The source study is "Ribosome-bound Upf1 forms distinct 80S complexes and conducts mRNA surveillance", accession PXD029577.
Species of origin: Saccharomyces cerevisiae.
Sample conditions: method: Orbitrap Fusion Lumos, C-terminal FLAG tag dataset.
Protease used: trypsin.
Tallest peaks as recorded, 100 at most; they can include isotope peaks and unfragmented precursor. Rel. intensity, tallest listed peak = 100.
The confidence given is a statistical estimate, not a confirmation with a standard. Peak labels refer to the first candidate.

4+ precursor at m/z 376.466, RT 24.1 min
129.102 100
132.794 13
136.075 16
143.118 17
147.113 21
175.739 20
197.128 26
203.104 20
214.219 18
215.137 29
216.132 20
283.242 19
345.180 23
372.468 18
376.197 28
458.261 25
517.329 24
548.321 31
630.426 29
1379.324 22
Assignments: 147.113 [y1], 517.329 [y4], 630.426 [y5], 216.132 [b2], 345.180 [b3], 458.261 [b4], 129.102 [y1-H2O]
Putative peptide: KSELNATEIELKK
Chance of being right: 99%
PTMs: none | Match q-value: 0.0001 | Precursor neutral mass: 1501.835 Da